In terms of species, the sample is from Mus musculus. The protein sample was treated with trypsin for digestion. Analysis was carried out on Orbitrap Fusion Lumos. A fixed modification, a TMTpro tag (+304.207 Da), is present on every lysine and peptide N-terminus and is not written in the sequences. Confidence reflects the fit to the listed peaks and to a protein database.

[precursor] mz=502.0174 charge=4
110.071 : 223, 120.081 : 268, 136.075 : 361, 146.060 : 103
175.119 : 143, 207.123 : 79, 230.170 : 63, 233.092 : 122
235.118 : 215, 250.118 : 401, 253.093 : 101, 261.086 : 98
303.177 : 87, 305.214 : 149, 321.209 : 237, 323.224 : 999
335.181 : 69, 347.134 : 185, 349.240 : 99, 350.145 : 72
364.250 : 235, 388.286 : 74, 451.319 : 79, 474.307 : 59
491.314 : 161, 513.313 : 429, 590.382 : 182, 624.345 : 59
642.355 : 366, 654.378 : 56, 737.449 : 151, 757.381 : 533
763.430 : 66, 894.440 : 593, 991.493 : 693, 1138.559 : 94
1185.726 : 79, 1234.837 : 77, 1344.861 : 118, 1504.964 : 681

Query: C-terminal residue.
The residue is arginine (R).

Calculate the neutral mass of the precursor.
The neutral mass is 2004.040 Da, from (m/z − 1.00728) × 4.

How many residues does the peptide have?
Peptide length = 15 residues.

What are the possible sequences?
NYSVVFPHDEPLAGR
P(correct): 99%

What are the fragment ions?
110.071 imm. H, 120.081 imm. F, 136.075 imm. Y, 175.119 y1, 207.123 int. PH-CO, 235.118 int. PH, 253.093 int. HD, 303.177 y3, 305.214 tag ion, 350.145 int. PHD, 513.313 y5, 624.345 y6-H2O, 642.355 y6, 757.381 y7, 894.440 y8, 991.493 y9, 1138.559 y10

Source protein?
Sarcosine dehydrogenase, mitochondrial (Sardh, Q99LB7), residues 468 to 482.

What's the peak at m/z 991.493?
The peak at m/z 991.493 is y9: the last 9 residues (PHDEPLAGR), charge 1+.